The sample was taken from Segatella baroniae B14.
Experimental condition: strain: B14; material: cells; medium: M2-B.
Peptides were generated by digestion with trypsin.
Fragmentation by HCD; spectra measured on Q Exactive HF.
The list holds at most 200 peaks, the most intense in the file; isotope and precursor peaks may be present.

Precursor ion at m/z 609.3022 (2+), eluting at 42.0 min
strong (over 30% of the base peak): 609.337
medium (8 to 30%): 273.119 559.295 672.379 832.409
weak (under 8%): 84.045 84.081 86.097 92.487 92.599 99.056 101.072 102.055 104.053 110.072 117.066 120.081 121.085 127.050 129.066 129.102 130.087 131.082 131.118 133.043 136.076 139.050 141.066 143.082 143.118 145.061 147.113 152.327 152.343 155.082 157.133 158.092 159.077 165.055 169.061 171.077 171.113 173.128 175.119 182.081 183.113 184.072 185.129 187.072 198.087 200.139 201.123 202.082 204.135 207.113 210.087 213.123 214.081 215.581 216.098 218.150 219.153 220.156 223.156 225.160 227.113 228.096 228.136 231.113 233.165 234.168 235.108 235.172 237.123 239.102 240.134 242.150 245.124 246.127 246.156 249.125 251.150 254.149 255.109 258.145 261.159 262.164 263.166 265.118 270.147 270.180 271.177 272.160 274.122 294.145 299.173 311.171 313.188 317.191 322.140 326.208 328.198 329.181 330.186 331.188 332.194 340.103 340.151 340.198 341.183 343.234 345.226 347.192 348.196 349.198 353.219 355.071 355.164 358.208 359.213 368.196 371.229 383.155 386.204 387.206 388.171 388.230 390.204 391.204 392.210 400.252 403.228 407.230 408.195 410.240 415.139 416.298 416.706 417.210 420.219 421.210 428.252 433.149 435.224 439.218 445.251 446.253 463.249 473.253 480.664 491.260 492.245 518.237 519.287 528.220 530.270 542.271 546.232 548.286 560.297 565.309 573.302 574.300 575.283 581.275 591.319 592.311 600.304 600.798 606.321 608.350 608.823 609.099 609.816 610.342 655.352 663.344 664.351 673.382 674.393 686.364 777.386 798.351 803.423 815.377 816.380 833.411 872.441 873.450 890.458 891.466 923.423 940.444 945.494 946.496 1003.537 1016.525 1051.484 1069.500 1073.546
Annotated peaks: y1 +R at 175.119 | y2 +A at 246.156 | y3 +A at 317.191 | y4 +A at 388.230 | y5 +G at 445.251 | y6 +N at 559.295 | y7 +L at 672.379 | y8 +C(cam) at 832.409 | y8^2+ at 416.706 | y9 +I at 945.494 | y9^2+ at 473.253 | y10 +A at 1016.525 | y11 +G at 1073.546 | b2 +GS at 145.061 | b3 +G at 202.082 | b4 +A at 273.119 | b5 +I at 386.204 | b6 +C(cam) at 546.232 | y1-17 at 158.092 | y6-17 at 542.271 | y7-17 at 655.352 | y8-17 at 815.377 | y8-17^2+ at 408.195 | b2-18 at 127.050 | b3-18 at 184.072 | b4-18 at 255.109 | b5-18 at 368.196 | b6-18 at 528.220 | a2 at 117.066 | a4 at 245.124 | a5 at 358.208 | a6 at 518.237 | parent-18^2+ at 600.304 | parent-17^2+ at 600.798 | int(GA-28) at 101.072 | int(GA) at 129.066 | int(AA) at 143.082 | int(AI-28) at 157.133 | int(AI) at 185.129 | int(SGA-18) at 198.087 | int(LN-28) at 200.139 | int(SGA) at 216.098 | int(LN) at 228.136 | int(GAI) at 242.150 | int(IC(cam)-28) at 246.127 | int(IC(cam)) at 274.122 | int(SGAI) at 329.181 | int(IC(cam)L) at 387.206 | imm L/I at 86.097 | imm C(cam) at 133.043 | int(SGAI) iso1 at 330.186 | a5 iso1 at 359.213 | y8^2+ iso1 at 417.210 | y5 iso1 at 446.253 | y6 iso1 at 560.297 | y7 iso1 at 673.382 | y8-17 iso1 at 816.380 | y8 iso1 at 833.411 | y9 iso1 at 946.496
Rank 1: GSGAIC(cam)LNGAAAR
Assignment confidence: 90%
PTMs: carbamidomethylation on C6; Theoretical neutral mass: 1216.5983 Da; Error: -6.9 ppm; Explained intensity: 36%; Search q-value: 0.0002; Protein match: Aspartate 1-decarboxylase (panD, D8DWA7); Position in protein: 65-77; Taxon: Segatella baroniae; Measured neutral mass: 1216.590 Da; Residues whose order the peaks leave open: G1-S2